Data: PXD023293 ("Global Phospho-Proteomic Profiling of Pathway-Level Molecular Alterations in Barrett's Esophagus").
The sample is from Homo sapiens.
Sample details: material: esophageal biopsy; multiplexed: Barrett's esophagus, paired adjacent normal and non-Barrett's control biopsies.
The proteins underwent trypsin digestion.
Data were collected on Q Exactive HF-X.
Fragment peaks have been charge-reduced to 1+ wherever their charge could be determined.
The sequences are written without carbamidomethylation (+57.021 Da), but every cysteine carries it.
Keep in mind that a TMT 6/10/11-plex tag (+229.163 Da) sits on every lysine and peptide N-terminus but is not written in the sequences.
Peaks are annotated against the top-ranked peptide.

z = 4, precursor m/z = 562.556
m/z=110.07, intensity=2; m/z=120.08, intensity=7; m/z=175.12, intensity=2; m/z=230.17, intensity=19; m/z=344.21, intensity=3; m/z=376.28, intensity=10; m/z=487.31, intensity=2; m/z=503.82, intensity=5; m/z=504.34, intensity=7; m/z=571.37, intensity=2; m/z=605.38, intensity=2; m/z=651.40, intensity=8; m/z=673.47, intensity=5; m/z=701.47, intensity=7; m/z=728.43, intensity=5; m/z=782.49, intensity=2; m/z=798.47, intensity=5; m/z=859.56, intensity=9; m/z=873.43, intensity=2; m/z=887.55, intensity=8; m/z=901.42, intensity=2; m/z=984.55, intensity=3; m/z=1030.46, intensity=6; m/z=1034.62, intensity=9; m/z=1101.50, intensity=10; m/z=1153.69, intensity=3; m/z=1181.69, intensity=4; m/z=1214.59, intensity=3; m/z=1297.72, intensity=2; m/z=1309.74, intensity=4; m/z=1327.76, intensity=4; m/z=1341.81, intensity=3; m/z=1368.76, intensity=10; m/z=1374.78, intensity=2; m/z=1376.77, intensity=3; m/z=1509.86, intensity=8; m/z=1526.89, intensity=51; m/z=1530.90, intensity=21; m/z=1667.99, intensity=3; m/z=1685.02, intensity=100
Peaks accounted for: y1 +K (376.28) | y2 +Q (504.34) | y3 +T (605.38) | b6 (901.42) | b7 +E (1030.46) | b8 +A (1101.50) | b9 +L (1214.59) | y2-NH3 (487.31) | a6 (873.43) | immonium H (110.07) | immonium F (120.08) | tag ion (230.17)
Likeliest peptide: SCMVGHEALPLAFTQK
Confidence: 0.90
Other possibilities: nothing close
PTMs: only the fixed ones; Calculated monoisotopic mass: 2246.1957 Da; Share of listed intensity explained: 20%; Bond coverage: 7 of 15; Observed mass: 2246.195 Da; Peptide ends: one end was not made by the enzyme